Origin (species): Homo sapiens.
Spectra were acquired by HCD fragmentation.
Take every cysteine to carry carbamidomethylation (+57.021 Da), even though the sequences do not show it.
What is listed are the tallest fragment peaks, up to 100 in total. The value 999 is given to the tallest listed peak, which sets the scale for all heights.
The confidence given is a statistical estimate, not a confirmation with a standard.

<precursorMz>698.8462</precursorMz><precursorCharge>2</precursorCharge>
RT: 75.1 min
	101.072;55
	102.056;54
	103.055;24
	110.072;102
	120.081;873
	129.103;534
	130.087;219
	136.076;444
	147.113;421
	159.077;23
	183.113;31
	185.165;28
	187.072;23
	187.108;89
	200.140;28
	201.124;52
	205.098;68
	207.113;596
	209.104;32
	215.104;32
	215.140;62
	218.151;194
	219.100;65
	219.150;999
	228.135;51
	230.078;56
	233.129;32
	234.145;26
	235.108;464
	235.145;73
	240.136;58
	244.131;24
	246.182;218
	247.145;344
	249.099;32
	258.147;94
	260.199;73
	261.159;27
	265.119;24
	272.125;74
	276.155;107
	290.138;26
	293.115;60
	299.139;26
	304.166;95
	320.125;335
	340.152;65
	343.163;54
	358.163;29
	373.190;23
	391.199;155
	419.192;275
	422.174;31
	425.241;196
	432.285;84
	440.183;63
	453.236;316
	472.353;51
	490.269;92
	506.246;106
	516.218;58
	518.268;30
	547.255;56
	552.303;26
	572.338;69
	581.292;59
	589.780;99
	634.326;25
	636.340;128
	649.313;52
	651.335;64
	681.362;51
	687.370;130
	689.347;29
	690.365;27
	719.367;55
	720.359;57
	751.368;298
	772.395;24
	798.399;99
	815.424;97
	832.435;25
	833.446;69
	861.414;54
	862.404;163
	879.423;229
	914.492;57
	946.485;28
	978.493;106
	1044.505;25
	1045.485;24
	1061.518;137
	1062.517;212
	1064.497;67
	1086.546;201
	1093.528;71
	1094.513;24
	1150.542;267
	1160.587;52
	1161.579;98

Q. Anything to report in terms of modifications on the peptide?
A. Yes. Present: oxidation on M9.

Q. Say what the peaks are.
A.
147.11  y1
218.15  y2
432.29  y4
636.34  y6
751.37  y7
879.42  y8
978.49  y9
1093.53  y10
1150.54  y11
649.31  y12(2+)
247.15  b2
304.17  b3
419.19  b4
518.27  b5
129.10  y1-H2O
130.09  y1-NH3
200.14  y2-H2O
201.12  y2-NH3
572.34  y6-CH4SO
687.37  y7-CH4SO
815.42  y8-CH4SO
861.41  y8-H2O
862.40  y8-NH3
914.49  y9-CH4SO
1086.55  y11-CH4SO
219.15  a2
391.20  a4
490.27  a5
187.11  internal DV-CO
205.10  internal FG
215.10  internal DV
215.14  internal TI
228.14  internal VQ
272.13  internal GDV
320.13  internal FGD
343.16  internal DVQ
101.07  Imm-Q
120.08  Imm-F

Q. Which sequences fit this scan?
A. VFGDVQDGM[Oxidation]TIAK
How sure: confident

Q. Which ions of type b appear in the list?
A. b2, b3, b4 and b5.

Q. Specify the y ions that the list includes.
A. y1, y2, y4, y6, y7, y8, y9, y10, y11 and y12.

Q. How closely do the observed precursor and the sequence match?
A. m/z calculated: 698.8425. Resulting error: +5.3 ppm.